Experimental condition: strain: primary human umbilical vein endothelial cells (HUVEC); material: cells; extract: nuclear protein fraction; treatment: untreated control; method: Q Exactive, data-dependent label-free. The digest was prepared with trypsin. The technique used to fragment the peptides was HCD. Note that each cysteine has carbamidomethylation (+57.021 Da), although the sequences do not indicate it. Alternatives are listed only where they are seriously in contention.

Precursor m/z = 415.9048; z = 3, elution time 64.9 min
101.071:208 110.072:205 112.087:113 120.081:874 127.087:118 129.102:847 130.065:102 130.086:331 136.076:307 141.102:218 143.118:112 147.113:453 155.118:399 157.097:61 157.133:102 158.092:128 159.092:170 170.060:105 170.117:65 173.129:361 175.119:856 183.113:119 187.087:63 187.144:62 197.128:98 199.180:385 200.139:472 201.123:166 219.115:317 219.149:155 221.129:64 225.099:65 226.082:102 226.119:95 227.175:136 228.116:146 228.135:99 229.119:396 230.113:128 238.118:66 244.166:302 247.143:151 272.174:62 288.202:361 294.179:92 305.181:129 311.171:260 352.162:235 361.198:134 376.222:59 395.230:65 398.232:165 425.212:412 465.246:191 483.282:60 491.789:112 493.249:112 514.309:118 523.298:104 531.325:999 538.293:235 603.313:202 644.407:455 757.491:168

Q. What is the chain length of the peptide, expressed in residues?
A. It contains 10 residues.

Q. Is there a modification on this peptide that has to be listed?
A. Yes. On the peptide: oxidation on M1.

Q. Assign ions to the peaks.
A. 101.071 = immonium Q; 112.087 = immonium R-NH3; 158.092 = y1-NH3; 175.119 = y1; 183.113 = b2-CH4SO; 200.139 = y3-NH3 2+; 219.115 = a2; 288.202 = y2; 311.171 = b3-CH4SO; 425.212 = b4-CH4SO; 491.789 = y8-NH3 2+; 531.325 = y4; 538.293 = b5-CH4SO; 644.407 = y5; 757.491 = y6

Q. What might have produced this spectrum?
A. M(+15.99)VQNLLDKLR
Assignment confidence: high

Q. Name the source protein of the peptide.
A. Sacsin (SACS, Q9NZJ4), residues 2722 to 2731.

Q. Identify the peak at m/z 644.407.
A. The ion y5 accounts for m/z 644.407: the last 5 residues (LDKLR), charge 1+.